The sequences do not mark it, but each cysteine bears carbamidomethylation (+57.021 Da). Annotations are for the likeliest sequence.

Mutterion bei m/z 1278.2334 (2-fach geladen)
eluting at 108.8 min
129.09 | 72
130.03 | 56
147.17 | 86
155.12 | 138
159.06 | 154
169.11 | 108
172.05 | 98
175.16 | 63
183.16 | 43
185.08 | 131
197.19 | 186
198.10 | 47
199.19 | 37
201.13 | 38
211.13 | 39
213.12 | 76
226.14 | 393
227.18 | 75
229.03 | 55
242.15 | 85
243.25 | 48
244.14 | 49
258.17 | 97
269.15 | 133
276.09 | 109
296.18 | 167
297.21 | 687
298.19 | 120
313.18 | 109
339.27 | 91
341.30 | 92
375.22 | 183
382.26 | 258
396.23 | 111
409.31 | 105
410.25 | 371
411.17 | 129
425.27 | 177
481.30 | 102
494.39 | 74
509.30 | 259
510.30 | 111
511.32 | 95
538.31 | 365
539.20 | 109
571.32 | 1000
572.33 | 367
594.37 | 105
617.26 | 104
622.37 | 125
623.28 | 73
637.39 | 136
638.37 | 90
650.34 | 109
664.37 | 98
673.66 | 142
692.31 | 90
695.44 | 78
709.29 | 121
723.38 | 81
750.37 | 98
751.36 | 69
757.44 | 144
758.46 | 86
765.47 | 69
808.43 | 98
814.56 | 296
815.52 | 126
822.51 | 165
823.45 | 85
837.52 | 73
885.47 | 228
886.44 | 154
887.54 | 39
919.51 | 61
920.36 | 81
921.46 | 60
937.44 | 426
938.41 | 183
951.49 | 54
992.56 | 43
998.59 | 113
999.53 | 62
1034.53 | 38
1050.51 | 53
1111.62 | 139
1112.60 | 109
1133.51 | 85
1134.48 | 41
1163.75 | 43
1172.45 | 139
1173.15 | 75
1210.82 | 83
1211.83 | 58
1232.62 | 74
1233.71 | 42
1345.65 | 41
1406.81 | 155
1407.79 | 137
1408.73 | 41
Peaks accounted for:
| m/z | ion |
|---|---|
| 129.09 | y1-H2O |
| 147.17 | y1 |
| 159.06 | imm(W) |
| 185.08 | a2 |
| 213.12 | b2 |
| 258.17 | y2-H2O |
| 276.09 | y2 |
| 339.27 | a4 |
| 375.22 | y3 |
| 410.25 | a5 |
| 481.30 | a6 |
| 509.30 | b6 |
| 510.30 | b6 13C |
| 571.32 | y5 |
| 572.33 | y5 13C |
| 594.37 | a7 |
| 622.37 | b7 |
| 750.37 | b8 |
| 757.44 | y6 |
| 758.46 | y6 13C |
| 814.56 | y7 |
| 815.52 | y7 13C |
| 885.47 | y8 |
| 886.44 | y8 13C |
| 921.46 | b10 |
| 998.59 | y9 |
| 999.53 | y9 13C |
| 1034.53 | b11 |
| 1111.62 | y10 |
| 1112.60 | y10 13C |
| 1210.82 | y11 |
| 1211.83 | y11 13C |
| 1345.65 | b14 |
| 1406.81 | y13 |
| 1407.79 | y13 13C |
Best match: VLPGAALQGNLDPVVLLAGWPVVEK
Confidence: secure, 99%
Modifications: none
Formula: C120H195N29O32
Calculated mass: 2554.4523 Da
Share of listed intensity explained: 43%
Backbone bonds with an ion: 17 of 24
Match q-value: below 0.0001
Protein's organism: Mycolicibacterium smegmatis
Neutral mass: 2554.452 Da

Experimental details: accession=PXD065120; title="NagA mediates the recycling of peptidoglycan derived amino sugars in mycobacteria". Organism(s): Mycolicibacterium smegmatis. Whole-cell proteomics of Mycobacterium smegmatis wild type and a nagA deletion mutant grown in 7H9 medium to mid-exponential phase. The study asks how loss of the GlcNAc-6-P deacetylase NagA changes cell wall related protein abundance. Recorded for this sample: material: whole cells; medium: Middlebrook 7H9; time: mid-exponential phase (OD600 0.8); genotype: nagA deletion mutant. The protein sample was treated with trypsin for digestion. Acquisition was done on Orbitrap Fusion. Expect fragment mass errors of up to 0.5 m/z.